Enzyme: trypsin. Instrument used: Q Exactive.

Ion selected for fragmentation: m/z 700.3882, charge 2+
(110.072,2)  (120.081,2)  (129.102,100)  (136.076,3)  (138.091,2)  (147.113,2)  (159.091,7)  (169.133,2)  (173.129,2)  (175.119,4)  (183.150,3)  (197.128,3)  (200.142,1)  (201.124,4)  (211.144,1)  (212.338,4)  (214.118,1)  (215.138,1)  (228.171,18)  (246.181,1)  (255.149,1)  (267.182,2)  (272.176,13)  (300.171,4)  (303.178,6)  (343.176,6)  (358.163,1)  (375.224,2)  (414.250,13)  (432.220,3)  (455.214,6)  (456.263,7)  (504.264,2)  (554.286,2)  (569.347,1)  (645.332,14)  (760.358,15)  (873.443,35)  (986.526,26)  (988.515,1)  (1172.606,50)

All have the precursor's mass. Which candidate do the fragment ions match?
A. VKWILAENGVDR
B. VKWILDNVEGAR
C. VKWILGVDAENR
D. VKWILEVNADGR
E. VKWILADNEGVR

It's B: VKWILDNVEGAR. b and y ions matched to peaks: 7 for A, 10 for B, 8 for C, 7 for D and 7 for E.

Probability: 99%
What each peak is:
y_10	1172.61
y_8	873.44
y_9	986.53
b_2	228.17
y_7	760.36
y_6	645.33
int(WI-CO)	272.18
b_3	414.25
W immonium	159.09
y_3	303.18
y_1	175.12
int(WI)	300.17
y_4	432.22
b_2-NH3	211.14
int(NV)	214.12